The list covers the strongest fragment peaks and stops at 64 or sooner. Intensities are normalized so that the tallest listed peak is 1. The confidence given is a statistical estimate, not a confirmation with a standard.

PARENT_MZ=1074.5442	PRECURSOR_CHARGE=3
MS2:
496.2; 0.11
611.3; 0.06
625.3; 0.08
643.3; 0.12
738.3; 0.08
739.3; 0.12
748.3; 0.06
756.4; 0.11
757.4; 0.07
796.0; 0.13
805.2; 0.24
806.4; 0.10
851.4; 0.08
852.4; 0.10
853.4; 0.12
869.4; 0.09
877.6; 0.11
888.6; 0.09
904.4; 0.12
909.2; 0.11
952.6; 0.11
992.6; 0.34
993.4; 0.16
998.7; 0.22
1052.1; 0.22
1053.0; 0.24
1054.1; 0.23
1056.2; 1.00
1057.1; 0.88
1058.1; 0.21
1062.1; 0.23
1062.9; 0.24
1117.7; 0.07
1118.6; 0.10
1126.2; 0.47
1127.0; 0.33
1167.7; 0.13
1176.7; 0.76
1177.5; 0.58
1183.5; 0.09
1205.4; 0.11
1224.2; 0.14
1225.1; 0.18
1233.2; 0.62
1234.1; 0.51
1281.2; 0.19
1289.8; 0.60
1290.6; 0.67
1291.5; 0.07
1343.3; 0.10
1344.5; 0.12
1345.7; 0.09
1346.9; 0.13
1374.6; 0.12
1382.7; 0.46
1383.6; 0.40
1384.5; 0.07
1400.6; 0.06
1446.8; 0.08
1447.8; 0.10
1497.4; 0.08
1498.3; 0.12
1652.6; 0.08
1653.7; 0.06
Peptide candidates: {"INTQWLLTSGTTEANAWKSTLVGHDTFTK with an M+1 precursor": "very likely"}
Backbone bonds with an ion: 17 of 28; From protein: Streptavidin (P22629); Residues whose order the peaks leave open: I1-N2, S9-E13, A16-K18, T20-L21, T26-K29
Peak identities: 496.2 y4, 611.3 y5, 748.3 y6, 805.2 y7, 904.4 y8, 1118.6 y10, 1205.4 y11, 796.0 y14²⁺, 853.4 y15²⁺, 888.6 y16²⁺, 1126.2 y21²⁺, 1176.7 y22²⁺, 1233.2 y23²⁺, 1289.8 y24²⁺, 1382.7 y25²⁺, 1446.8 y26²⁺, 1497.4 y27²⁺, 998.7 y27³⁺, 643.3 b5, 756.4 b6, 869.4 b7, 1052.1 b19²⁺, 909.2 b25³⁺, 1167.7 y22-H2O²⁺, 1224.2 y23-H2O²⁺, 625.3 b5-H2O, 738.3 b6-H2O, 739.3 b6-NH3, 852.4 b7-NH3, 952.6 b8-H2O, 851.4 b16²⁺ or b7-H2O, 757.4 b6+i, 806.4 y7+i

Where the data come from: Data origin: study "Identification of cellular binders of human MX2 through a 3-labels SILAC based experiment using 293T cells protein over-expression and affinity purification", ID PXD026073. Sample source (organism): Homo sapiens. Proteins were digested with trypsin. The spectra were recorded on LTQ Orbitrap Velos. The fragment scans are low resolution (about ±0.5 m/z).